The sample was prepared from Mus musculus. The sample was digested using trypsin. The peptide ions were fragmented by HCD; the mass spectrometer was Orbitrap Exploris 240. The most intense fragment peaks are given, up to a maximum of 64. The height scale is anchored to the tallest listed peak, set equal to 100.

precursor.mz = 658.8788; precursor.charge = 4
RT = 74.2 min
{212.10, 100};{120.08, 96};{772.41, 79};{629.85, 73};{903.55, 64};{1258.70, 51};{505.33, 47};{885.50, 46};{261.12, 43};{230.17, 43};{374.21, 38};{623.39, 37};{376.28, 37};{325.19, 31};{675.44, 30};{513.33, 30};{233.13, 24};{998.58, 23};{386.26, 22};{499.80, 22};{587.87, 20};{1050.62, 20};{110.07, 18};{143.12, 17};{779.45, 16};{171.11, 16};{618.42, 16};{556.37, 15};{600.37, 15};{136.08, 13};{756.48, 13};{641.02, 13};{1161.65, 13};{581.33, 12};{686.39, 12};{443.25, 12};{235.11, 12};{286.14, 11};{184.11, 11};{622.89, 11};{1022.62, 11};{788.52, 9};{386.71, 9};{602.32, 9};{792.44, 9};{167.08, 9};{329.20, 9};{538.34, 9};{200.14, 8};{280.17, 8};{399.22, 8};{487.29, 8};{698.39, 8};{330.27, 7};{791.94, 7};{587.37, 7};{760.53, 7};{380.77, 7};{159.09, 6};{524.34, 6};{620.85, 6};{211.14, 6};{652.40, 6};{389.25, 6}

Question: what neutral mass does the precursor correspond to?
M = (m/z − 1.00728) × 4 = 2631.486 Da.

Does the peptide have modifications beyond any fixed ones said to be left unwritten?
Yes, specifically a TMT 6/10/11-plex tag on K2 and a TMT 6/10/11-plex tag on K19.

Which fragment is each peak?
Imm-H = 110.07 | Imm-F = 120.08 | Imm-Y = 136.08 | LG-CO internal = 143.12 | LG internal = 171.11 | PN-CO internal = 184.11 | LP internal = 211.14 | PN internal = 212.10 | tag ion = 230.17 | PY-CO internal = 233.13 | PY internal = 261.12 | GLD internal = 286.14 | PNL internal = 325.19 | y4(2+) = 329.20 | LPY internal = 374.21 | y1 = 376.28 | y5(2+) = 386.71 | LGLD internal = 399.22 | y6(2+) = 443.25 | LPYL internal = 487.29 | y7(2+) = 499.80 | b2 = 505.33 | y2 = 513.33 | y8(2+) = 581.33 | y3 = 600.37 | PYLID internal = 602.32 | b3 = 618.42 | y9-H2O(2+) = 620.85 | y9(2+) = 629.85 | b4 = 675.44 | y10(2+) = 686.39 | PNLPYL internal = 698.39 | a5 = 760.53 | y5 = 772.41 | b5 = 788.52 | y12(2+) = 791.94 | y12(2+)+i = 792.44 | y6 = 885.50 | b6 = 903.55 | y7 = 998.58 | a7 = 1022.62 | b7 = 1050.62 | y8 = 1161.65 | y9 = 1258.70

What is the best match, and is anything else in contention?
FK(+229.16)LGLDFPNLPYLIDGSHK(+229.16)
Chance of being right: 99%

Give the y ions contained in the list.
y1, y2, y3, y4, y5, y6, y7, y8, y9, y10 and y12.

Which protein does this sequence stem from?
Glutathione S-transferase Mu 4 (Gstm4, Q8R5I6), residues 51 to 69; number of other genes with the same peptide: 4.